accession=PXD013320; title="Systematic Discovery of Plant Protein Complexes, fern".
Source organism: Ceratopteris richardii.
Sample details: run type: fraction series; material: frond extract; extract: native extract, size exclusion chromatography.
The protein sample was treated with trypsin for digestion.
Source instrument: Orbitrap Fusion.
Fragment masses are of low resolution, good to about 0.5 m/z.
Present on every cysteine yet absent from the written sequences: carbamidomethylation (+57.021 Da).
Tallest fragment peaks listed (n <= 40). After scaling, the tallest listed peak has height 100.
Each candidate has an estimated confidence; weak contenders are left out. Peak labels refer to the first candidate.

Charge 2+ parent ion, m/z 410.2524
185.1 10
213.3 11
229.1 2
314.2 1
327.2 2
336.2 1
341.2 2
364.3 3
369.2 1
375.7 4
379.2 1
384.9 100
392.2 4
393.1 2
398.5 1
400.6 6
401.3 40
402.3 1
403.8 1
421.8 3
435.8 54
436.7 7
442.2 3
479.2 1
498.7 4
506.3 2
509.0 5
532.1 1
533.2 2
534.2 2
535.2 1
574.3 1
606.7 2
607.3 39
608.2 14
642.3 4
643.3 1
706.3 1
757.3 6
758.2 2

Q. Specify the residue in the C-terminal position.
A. K, lysine.

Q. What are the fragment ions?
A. 607.3 [y5] | 213.3 [b2 +LV] | 185.1 [a2] | 401.3 [prec-H2O^2+] | 608.2 [y5 iso1]

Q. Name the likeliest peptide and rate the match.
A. LVTYPVK
Est. probability: 85%
Could also be: n/a

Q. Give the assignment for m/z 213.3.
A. The ion b2 gives the peak at m/z 213.3; it corresponds to the first 2 residues (LV), charge 1+.